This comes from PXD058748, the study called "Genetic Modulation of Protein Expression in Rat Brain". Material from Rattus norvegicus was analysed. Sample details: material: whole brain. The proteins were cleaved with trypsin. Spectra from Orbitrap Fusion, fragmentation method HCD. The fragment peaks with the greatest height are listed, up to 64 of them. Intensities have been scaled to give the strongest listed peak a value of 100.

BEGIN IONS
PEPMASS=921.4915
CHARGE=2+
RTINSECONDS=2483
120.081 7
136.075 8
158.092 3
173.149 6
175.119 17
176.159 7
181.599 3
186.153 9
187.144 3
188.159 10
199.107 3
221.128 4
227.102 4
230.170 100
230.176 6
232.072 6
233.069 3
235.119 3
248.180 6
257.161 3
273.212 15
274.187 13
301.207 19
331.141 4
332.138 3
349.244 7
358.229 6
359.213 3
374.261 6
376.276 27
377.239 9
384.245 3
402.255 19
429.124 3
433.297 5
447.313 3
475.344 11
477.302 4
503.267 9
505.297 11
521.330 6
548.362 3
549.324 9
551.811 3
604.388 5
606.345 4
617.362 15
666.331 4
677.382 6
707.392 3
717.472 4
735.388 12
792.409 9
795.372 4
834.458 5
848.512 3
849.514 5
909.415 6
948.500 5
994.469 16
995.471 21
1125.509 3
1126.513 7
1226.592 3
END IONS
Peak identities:
376.276,y1 +K[TMT6plex]
475.344,y2 +V
604.388,y3 +E
717.472,y4 +L
848.512,y5 +M
301.207,b1 +[TMT6plex]-A
402.255,b2 +T
549.324,b3 +F
677.382,b4 +Q
792.409,b5 +D
994.469,b7 +SD
1125.509,b8 +M
384.245,b2-H2O
273.212,a1
374.261,a2
521.330,a3
120.081,imm F
230.170,cleaved tag
Best hit: [TMT6plex]-ATFQDSDMLEVK[TMT6plex]
Probability: 99%
Lower-ranked matches: none in contention
PTMs: a TMT 6/10/11-plex tag on the N-terminus and a TMT 6/10/11-plex tag on K12; Chemical formula: C75[13C]8H134N16[15N]2O26S; Error: +2.1 ppm; Matched intensity: 49%; Residues whose order the peaks leave open: S6-D7